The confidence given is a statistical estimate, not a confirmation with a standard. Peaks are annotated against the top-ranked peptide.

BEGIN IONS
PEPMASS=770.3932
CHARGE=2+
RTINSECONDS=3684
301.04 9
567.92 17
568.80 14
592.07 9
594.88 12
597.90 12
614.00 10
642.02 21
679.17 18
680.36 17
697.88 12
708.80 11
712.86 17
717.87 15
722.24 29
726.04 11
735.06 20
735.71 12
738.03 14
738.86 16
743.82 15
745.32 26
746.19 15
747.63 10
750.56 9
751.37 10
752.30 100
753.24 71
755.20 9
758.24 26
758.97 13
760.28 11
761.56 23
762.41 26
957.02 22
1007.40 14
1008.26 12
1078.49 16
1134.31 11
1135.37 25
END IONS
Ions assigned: y(5) (592.07), y(6) +S (679.17), y(9) +QTV (1007.40), y(10) +A (1078.49), b(7) (762.41), y(7)-18 (760.28), b(7)-17 (745.32), p-18^2 (761.56), b(7)-17 iso1 (746.19)
Best candidate: YGIQAQTVSSNFPK (good)
Mods: none; Molecular formula: C69H106N18O22; Theoretical neutral mass: 1538.7729 Da; Precursor mass error: -0.7 ppm; Intensity explained: 21%; Protein: Proteasome subunit beta (PIBRA_LOCUS4086, A0A9P0T729); Neutral mass: 1538.772 Da; Order not fixed by the main ion series: Y1-Q4, Q6-T7, S10-K14

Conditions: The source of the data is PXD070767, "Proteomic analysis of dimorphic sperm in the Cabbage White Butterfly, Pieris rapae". Source species: Pieris rapae rapae. Conditions of this sample: health: wild-caught adult male. Peptides were generated by digestion with trypsin. Fragmentation by CID; spectra measured on Orbitrap Fusion Lumos. Expect fragment mass errors of up to 0.5 m/z.